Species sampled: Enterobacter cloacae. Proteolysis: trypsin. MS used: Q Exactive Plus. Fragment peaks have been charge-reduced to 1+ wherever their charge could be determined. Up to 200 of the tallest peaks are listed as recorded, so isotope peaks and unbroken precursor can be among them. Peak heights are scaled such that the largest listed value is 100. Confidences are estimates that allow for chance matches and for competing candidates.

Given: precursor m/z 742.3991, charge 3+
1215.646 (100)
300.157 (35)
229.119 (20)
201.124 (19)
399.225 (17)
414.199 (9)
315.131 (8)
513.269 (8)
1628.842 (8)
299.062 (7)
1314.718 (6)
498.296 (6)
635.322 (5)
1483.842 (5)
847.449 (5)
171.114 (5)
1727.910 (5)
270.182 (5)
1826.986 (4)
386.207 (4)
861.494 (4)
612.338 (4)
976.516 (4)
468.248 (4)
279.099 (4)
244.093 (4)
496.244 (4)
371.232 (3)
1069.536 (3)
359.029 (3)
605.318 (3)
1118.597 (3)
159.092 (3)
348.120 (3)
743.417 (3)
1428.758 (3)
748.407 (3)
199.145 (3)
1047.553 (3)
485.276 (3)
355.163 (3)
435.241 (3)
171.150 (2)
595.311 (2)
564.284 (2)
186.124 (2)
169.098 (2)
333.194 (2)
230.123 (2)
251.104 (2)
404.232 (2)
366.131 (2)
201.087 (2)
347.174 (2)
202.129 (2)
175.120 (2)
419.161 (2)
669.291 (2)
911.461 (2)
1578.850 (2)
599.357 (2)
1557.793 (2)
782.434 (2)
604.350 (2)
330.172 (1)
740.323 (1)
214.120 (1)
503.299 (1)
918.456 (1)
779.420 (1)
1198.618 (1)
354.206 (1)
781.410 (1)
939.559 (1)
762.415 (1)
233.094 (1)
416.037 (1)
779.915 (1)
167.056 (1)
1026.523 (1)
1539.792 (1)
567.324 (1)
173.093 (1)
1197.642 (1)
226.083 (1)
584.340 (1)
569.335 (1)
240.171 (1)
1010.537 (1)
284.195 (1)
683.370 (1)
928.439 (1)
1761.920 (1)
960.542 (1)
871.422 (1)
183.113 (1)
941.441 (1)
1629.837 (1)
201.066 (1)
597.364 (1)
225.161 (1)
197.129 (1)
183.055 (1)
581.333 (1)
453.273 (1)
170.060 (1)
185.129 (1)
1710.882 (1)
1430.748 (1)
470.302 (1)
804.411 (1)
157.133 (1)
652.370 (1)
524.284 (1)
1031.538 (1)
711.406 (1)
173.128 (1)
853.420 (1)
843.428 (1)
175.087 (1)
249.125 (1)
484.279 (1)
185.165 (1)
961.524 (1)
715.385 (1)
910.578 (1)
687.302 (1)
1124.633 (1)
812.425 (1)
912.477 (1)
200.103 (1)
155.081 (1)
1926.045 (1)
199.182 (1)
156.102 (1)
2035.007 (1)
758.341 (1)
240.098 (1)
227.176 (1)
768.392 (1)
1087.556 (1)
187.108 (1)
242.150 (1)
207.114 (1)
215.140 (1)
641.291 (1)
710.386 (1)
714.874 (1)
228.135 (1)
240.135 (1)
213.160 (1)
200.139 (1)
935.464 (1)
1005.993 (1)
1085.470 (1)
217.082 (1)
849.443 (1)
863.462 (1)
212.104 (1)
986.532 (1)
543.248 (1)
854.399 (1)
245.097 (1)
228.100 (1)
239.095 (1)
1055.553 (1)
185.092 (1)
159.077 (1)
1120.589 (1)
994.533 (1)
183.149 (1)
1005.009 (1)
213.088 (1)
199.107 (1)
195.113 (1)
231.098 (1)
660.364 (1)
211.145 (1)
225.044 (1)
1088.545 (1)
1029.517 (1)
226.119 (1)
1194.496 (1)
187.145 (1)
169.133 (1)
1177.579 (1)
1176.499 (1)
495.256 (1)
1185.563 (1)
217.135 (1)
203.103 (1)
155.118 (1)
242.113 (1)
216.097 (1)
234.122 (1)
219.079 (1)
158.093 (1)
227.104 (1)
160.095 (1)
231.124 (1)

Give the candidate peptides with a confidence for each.
DIAVVVAENVPAADILAEC(+57.02)KK
Match confidence: 0.99
Not ruled out: none

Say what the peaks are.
[(157.133, "internal-IA-CO"), (169.098, "internal-PA"), (169.133, "internal-VP-CO"), (171.114, "internal-AV"), (171.150, "internal-VV-CO"), (173.093, "internal-AE-CO"), (185.129, "internal-IA"), (186.124, "internal-NV-CO"), (197.129, "internal-VP"), (199.145, "internal-VV"), (199.182, "internal-IL-CO"), (201.087, "internal-AE"), (201.124, "a2"), (202.129, "a2 isotope"), (214.120, "internal-NV"), (216.097, "internal-EN-CO"), (226.083, "internal-EN-H2O"), (227.176, "internal-IL"), (229.119, "b2"), (230.123, "b2 isotope"), (231.124, "b2 2nd isotope"), (240.135, "internal-PAA"), (244.093, "internal-EN"), (245.097, "internal-EN isotope"), (270.182, "internal-AVV"), (300.157, "b3"), (315.131, "internal-AEN"), (355.163, "internal-PAAD"), (371.232, "a4"), (399.225, "b4"), (414.199, "internal-VAEN"), (435.241, "y3"), (468.248, "internal-PAADI"), (470.302, "a5"), (498.296, "b5"), (524.284, "y9++"), (564.284, "y4"), (581.333, "internal-PAADIL"), (597.364, "b6"), (635.322, "y5"), (748.407, "y6"), (861.494, "y7"), (976.516, "y8"), (1031.538, "b20-NH3++"), (1047.553, "y9"), (1118.597, "y10"), (1197.642, "y11-H2O"), (1198.618, "y11-NH3"), (1215.646, "y11"), (1314.718, "y12"), (1428.758, "y13"), (1539.792, "y14-H2O"), (1557.793, "y14"), (1628.842, "y15"), (1629.837, "y15 isotope"), (1710.882, "y16-NH3"), (1727.910, "y16"), (1826.986, "y17"), (1926.045, "y18")]